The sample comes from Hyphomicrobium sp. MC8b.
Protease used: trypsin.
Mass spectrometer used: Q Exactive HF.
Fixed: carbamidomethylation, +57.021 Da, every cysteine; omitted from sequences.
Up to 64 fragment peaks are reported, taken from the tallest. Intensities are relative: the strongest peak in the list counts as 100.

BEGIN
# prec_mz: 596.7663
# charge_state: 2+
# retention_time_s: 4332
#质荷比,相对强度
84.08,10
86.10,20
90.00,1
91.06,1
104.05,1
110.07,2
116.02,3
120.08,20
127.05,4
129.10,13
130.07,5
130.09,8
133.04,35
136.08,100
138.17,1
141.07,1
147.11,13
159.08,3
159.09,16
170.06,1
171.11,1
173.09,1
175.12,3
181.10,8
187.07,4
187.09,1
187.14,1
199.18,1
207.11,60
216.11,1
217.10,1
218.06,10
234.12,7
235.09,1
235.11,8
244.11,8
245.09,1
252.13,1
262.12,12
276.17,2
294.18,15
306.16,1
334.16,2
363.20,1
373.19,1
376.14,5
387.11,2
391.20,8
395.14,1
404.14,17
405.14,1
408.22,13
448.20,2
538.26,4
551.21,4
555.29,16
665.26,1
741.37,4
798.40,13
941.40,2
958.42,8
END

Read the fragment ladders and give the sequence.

Precursor m/z = 596.7663, charge = 2+, neutral mass = 1191.518 Da.

Reading the y ions from the C-terminus, with water plus a proton (19.018) as the start:
y1 147.11: +128.09 = K
y2 294.18: +147.07 = F
y3 408.22: +114.04 = N
y4 555.29: +147.07 = F
y5 741.37: +186.08 = W
y6 798.40: +57.03 = G
y7 958.42: +160.02 = C(+57.02)
Between the last y ion and the whole peptide (MH+): 234.11 = a mass that would fit A + Y, or F + S, or H + P

b ladder (N-terminus first), start = proton (1.007):
b2 235.11: +234.10 = a mass that would fit A + Y, or F + S, or H + P
b3 395.14: +160.03 = C(+57.02)

So far the sequence reads [234.10 Da]CGWFNFK, with masses in place of the unread parts.

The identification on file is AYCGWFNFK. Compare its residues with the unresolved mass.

234.10 Da is AY, whose residues add up to 234.100.
Whole peptide: calculated 1191.517 Da, measured 1191.518.

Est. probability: 99%
Fragment matches:
136.08	immonium Y
207.11	a2
133.04	immonium C(cam)
120.08	immonium F
404.14	internal-CGW
159.09	immonium W
555.29	y4
294.18	y2
408.22	y3
147.11	y1
129.10	y1-H2O
798.40	y6
262.12	internal-FN
84.08	immonium K-NH3
218.06	internal-CG
244.11	internal-GW
958.42	y7
130.09	y1-NH3
391.20	y3-NH3
235.11	b2
234.12	internal-FN-CO
538.26	y4-NH3
741.37	y5
551.21	internal-CGWF
941.40	y7-NH3
334.16	internal-WF
276.17	y2-H2O
448.20	internal-WFN
395.14	b3
216.11	internal-GW-CO
217.10	b2-H2O
306.16	internal-WF-CO